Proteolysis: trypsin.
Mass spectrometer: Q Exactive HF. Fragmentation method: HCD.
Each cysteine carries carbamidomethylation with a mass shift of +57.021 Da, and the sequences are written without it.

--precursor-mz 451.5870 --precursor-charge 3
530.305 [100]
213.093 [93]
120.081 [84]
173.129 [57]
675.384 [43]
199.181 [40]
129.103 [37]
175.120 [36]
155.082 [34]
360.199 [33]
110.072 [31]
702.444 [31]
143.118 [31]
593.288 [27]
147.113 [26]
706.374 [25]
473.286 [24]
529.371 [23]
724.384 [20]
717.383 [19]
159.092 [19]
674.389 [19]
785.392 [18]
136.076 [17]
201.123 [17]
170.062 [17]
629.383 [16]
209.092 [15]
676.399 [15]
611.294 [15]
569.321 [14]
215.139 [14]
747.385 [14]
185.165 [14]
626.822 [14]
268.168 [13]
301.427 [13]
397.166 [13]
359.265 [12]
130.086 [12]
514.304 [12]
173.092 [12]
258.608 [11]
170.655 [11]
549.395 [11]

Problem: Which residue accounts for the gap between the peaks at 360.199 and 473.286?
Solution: Gap of 113.087 observed, consistent with residue mass 113.084 for leucine or isoleucine (L/I).

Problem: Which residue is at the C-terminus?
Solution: The residue is arginine (R).

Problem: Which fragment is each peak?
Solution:
- y1 +R, 175.12
- y3 +AN, 360.20
- y4 +L, 473.29
- y5 +G, 530.31
- y6 +V, 629.38
- b3 +CVH, 397.17
- b5 +LT, 611.29
- b6 +L, 724.38
- b5-H2O, 593.29
- b6-H2O, 706.37
- imm. H, 110.07

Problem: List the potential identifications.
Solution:
* CVHLTLVGLANR | confident

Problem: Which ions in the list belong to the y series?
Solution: y1, y3, y4, y5 and y6.

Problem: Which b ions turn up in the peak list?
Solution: b3, b5 and b6.